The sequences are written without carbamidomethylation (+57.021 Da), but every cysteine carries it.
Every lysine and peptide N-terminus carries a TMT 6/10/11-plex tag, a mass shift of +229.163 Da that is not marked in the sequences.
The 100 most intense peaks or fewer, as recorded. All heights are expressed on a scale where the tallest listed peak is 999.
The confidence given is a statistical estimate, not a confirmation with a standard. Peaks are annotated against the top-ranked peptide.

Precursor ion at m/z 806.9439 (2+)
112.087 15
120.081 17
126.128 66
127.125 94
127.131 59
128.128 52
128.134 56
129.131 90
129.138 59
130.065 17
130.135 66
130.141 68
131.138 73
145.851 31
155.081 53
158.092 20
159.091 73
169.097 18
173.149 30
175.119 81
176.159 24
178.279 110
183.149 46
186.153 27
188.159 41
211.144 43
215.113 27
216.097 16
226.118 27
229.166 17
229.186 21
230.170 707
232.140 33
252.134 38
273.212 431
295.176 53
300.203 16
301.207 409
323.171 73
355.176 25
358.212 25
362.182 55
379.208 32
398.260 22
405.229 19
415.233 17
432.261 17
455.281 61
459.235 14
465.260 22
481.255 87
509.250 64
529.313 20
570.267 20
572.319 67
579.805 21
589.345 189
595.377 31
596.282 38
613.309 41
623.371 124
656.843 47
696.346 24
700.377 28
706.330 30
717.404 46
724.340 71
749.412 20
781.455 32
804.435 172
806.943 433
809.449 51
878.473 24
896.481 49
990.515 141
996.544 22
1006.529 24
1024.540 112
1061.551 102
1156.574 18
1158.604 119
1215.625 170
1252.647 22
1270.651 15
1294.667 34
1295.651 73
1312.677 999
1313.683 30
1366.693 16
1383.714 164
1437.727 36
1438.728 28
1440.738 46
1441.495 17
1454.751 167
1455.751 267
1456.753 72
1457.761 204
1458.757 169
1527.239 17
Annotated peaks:
  175.12 y1 +R
  232.14 y2 +G
  379.21 y3 +F
  589.35 y5 +PL
  717.40 y6 +Q
  804.44 y7 +S
  990.52 y8 +W
  1061.55 y9 +A
  1158.60 y10 +P
  579.81 y10++
  1215.63 y11 +G
  1312.68 y12 +P
  656.84 y12++
  301.21 b1 +A
  398.26 b2 +P
  455.28 b3 +G
  623.37 b5 +PA
  809.45 b6 +W
  896.48 b7 +S
  1024.54 b8 +Q
  158.09 y1-NH3
  215.11 y2-NH3
  362.18 y3-NH3
  572.32 y5-NH3
  700.38 y6-NH3
  1294.67 y12-H2O
  1295.65 y12-NH3
  878.47 b7-H2O
  1006.53 b8-H2O
  273.21 a1
  595.38 a5
  781.46 a6
  996.54 a8
  806.94 parent++
  155.08 int PG
  169.10 int PA
  183.15 int PL-CO
  211.14 int PL
  216.10 int SQ
  226.12 int QP
  252.13 int PGP
  323.17 int PGPA
  355.18 int PAW
  358.21 int PLF
  415.23 int PLFG
  509.25 int PGPAW
  570.27 int PAWSQ
  596.28 int PGPAWS
  112.09 Imm-R-NH3
  120.08 Imm-F
  159.09 Imm-W
  230.17 cleaved tag
  126.13 reporter
  127.13 reporter
  127.13 reporter
  128.13 reporter
  128.13 reporter
  129.13 reporter
  129.14 reporter
  130.14 reporter
  130.14 reporter
  131.14 reporter
  1313.68 y12 iso1
Suggested sequence: APGPAWSQPLFGR
Confidence: firm
PTMs: only the fixed ones | Theoretical neutral mass: 1611.8725 Da | Error: +0.5 ppm | Share of listed intensity explained: 76% | Bonds covered: 11 of 12 | From protein: Complement C1s subcomponent (MASP2, A0A8C0RNY0) | Cleavage: one end was not made by the enzyme

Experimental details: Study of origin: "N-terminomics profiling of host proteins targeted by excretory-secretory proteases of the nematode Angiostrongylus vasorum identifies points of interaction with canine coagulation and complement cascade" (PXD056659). Species in the dataset: Canis lupus familiaris and Angiostrongylus vasorum. The sample: material: serum; health: healthy; tmt channels: Angiostrongylus vasorum ESP-treated and PBS control, 5 dogs each; extract: post-polymer N-terminal peptides (TAILS). Proteolysis: trypsin. Mass spectrometer Orbitrap Fusion Lumos, fragmentation HCD.